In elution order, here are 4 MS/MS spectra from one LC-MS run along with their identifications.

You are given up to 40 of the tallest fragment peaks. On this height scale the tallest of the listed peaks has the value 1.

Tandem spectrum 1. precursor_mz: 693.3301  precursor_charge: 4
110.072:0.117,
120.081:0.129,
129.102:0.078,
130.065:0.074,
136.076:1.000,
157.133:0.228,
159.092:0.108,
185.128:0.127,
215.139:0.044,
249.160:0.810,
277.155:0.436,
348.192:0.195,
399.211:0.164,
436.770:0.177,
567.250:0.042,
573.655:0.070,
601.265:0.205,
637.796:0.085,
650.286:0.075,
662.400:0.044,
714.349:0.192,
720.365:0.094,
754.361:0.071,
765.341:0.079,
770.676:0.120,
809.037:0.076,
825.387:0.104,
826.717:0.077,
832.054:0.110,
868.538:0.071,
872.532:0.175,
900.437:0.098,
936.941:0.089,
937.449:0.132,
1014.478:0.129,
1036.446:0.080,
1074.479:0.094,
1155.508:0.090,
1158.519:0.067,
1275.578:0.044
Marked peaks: [(399.211, "y3+"), (601.265, "y5+"), (714.349, "y6+"), (900.437, "y7+"), (1014.478, "y8+"), (637.796, "y10++"), (936.941, "y15++"), (1155.508, "y18++"), (770.676, "y18+++"), (832.054, "y20+++"), (277.155, "b2+"), (348.192, "b3+"), (720.365, "b6-H2O+"), (249.160, "a2+"), (157.133, "int(LA-CO)"), (185.128, "int(LA)"), (110.072, "imm(H)"), (136.076, "imm(Y)"), (159.092, "imm(W)"), (937.449, "y15++ 13C")]
Suggested sequence: YLAIYNC(+57.02)PHLHNPYNWISDHSR
Assignment confidence: fairly high, 90%
Other possibilities: none
Calculated mass: 2769.2870 Da
Precursor mass error: +1.5 ppm
Organism: Homo sapiens
Measured neutral mass: 2769.291 Da
Order taken from the database: Y1-L2, Y5-C7, P8-N12, P13-Y14, S18-D19, H20-R22

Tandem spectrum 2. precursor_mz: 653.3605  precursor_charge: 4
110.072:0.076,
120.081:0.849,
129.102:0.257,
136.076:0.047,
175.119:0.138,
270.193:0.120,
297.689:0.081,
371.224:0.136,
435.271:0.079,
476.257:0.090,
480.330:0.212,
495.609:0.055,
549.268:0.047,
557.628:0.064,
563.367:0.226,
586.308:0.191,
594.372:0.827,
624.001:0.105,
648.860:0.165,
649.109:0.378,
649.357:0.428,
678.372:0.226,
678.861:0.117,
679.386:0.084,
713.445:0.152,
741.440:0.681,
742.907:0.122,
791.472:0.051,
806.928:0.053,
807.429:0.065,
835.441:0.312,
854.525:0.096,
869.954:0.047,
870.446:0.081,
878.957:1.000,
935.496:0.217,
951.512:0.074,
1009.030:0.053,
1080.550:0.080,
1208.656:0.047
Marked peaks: [(175.119, "y1+"), (435.271, "y3+"), (563.367, "y4+"), (791.472, "y6+"), (951.512, "y7+"), (476.257, "y7++"), (1080.550, "y8+"), (1208.656, "y9+"), (806.928, "y12++"), (835.441, "y13++"), (878.957, "y14++"), (586.308, "y14+++"), (935.496, "y15++"), (624.001, "y15+++"), (1009.030, "y16++"), (270.193, "b2+"), (480.330, "b4+"), (594.372, "b5+"), (297.689, "b5++"), (741.440, "b6+"), (371.224, "b6++"), (854.525, "b7+"), (869.954, "y14-H2O++"), (870.446, "y14-NH3++"), (713.445, "a6+"), (648.860, "parent-H2O++++"), (649.109, "parent-NH3++++"), (120.081, "imm(F)"), (649.357, "parent-NH3++++ 13C"), (807.429, "y12++ 13C")]
Suggested sequence: RLPLNFLSGEKFKEC(+57.02)LDKFLR
Assignment confidence: high, 99%
Other possibilities: none
Calculated mass: 2609.4152 Da
Precursor mass error: -0.9 ppm
Organism: Homo sapiens
Measured neutral mass: 2609.413 Da
Order taken from the database: R1-L2, P3-L4, E10-F12, L16-D17, F19-L20

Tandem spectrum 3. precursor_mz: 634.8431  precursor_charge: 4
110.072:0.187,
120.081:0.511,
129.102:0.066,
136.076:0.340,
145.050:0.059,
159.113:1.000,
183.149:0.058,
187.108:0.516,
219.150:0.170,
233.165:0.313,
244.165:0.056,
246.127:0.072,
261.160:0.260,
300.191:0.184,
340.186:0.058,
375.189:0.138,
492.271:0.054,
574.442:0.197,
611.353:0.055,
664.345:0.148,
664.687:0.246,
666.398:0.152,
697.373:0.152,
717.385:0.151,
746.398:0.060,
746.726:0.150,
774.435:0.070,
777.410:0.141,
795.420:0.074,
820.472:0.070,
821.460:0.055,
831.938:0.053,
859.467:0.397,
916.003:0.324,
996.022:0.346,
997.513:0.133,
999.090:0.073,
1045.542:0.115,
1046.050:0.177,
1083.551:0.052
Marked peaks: [(820.472, "y7+"), (717.385, "y12++"), (859.467, "y15++"), (916.003, "y16++"), (996.022, "y17++"), (664.345, "y17+++"), (1045.542, "y18++"), (697.373, "y18+++"), (746.398, "y19+++"), (187.108, "b2+"), (300.191, "b3+"), (129.102, "y1-H2O+"), (159.113, "a2+"), (233.165, "int(LF-CO)"), (261.160, "int(LF)"), (120.081, "imm(F)"), (1046.050, "y18++ 13C")]
Suggested sequence: SVLFVC(+57.02)LGNIC(+57.02)RSPIAEAVFRK
Assignment confidence: fairly high, 90%
Other possibilities: none
Calculated mass: 2535.3454 Da
Precursor mass error: -0.8 ppm
Organism: Homo sapiens
Measured neutral mass: 2535.343 Da
Order taken from the database: S1-V2, G8-I10, C11-I15, A16-K22

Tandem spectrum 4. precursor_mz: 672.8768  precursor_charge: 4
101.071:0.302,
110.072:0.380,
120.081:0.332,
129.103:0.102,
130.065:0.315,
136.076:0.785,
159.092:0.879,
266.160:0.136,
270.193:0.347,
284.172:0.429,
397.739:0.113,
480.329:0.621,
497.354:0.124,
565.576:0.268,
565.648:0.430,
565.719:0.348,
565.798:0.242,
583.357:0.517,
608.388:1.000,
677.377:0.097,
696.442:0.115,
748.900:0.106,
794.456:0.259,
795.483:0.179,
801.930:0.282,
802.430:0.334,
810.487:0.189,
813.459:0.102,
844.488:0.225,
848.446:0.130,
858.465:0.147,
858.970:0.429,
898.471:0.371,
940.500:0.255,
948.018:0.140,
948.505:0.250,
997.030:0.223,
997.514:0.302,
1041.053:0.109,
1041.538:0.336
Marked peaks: [(284.172, "y2+"), (583.357, "y5+"), (696.442, "y6+"), (810.487, "y7+"), (748.900, "y12++"), (898.471, "y15++"), (948.018, "y16++"), (1041.053, "y17++"), (270.193, "b2+"), (480.329, "b4+"), (608.388, "b5+"), (794.456, "b6+"), (397.739, "b6++"), (801.930, "b13++"), (858.465, "b14++"), (997.030, "b16++"), (802.430, "b20+++"), (129.103, "y1-H2O+"), (266.160, "y2-H2O+"), (101.071, "imm(Q)"), (110.072, "imm(H)"), (136.076, "imm(Y)"), (159.092, "imm(W)")]
Suggested sequence: RLPLQWVDIAHLC(+57.02)LYNLSVIHK
Assignment confidence: high, 99%
Other possibilities: none
Calculated mass: 2687.4734 Da
Precursor mass error: +1.8 ppm
Organism: Homo sapiens
Measured neutral mass: 2687.478 Da
Order taken from the database: R1-L2, P3-L4, D8-A10, H11-C13, S18-I20, H21-K22

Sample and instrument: Species: Homo sapiens. The enzyme used for digestion was trypsin. Fragmentation was carried out by HCD.